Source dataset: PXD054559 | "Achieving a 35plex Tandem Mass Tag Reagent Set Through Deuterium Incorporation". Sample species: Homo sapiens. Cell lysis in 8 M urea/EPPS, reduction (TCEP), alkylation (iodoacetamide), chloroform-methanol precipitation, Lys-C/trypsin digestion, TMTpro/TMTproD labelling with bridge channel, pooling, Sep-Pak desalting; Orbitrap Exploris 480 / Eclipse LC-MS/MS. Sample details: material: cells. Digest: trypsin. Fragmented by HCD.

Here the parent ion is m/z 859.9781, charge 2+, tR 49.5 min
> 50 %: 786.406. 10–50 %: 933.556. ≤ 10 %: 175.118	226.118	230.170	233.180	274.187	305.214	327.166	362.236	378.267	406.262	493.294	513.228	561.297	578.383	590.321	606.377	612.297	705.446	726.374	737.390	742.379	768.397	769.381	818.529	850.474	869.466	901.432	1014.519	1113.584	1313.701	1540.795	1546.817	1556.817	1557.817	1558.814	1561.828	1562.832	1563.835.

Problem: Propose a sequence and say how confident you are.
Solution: (+304.21)-TSLVLDPQTGEVR, probability 90%

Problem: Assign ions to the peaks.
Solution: 175.118 is y1, 226.118 is internal PQ, 274.187 is y2, 305.214 is tag ion, 327.166 is internal PQT, 378.267 is a1, 406.262 is b1, 493.294 is b2, 513.228 is internal PQTGE, 561.297 is y5, 578.383 is a3, 606.377 is b3, 612.297 is internal PQTGEV, 705.446 is b4, 768.397 is y7-H2O, 769.381 is y7-NH3, 786.406 is y7, 818.529 is b5, 901.432 is y8, 933.556 is b6, 1014.519 is y9, 1113.584 is y10, 1313.701 is y12

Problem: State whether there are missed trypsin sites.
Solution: None were missed.

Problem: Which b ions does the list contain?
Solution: b1, b2, b3, b4, b5 and b6.